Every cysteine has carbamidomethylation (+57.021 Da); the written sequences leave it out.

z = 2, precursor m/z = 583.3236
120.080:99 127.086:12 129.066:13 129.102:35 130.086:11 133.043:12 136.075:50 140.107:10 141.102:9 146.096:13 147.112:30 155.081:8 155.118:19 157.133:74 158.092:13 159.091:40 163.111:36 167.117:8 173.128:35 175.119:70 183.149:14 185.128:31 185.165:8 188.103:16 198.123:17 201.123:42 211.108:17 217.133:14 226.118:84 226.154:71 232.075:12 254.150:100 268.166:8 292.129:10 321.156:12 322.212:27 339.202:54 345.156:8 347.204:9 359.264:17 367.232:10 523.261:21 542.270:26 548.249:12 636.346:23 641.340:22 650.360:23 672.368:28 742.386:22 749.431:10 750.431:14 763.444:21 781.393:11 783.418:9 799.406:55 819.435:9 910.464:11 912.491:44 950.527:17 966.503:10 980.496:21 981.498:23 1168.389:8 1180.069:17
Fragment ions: 175.12 (y1), 542.27 (y4), 641.34 (y5), 742.39 (y6), 799.41 (y7), 912.49 (y8), 140.11 (b1), 254.15 (b2), 367.23 (b3), 158.09 (y1-NH3), 321.16 (y2-NH3), 781.39 (y7-H2O), 226.15 (a2), 120.08 (imm F), 136.08 (imm Y)
Match: [+26.0157]-LNLGTVGFYR - 85%
Error: +3.0 ppm
Intensity explained: 38%
Bond coverage: 7 of 9
Measured neutral mass: 1164.633 Da

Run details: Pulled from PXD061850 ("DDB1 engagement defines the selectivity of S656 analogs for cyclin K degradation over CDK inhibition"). organism=Homo sapiens. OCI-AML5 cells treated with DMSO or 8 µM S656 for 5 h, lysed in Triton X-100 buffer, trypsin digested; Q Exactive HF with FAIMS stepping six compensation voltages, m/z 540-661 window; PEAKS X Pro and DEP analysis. Experimental condition: strain: OCI-AML5; material: cells. Proteolysis was carried out with trypsin. The mass spectrometer used was Q Exactive HF, with HCD as the fragmentation method.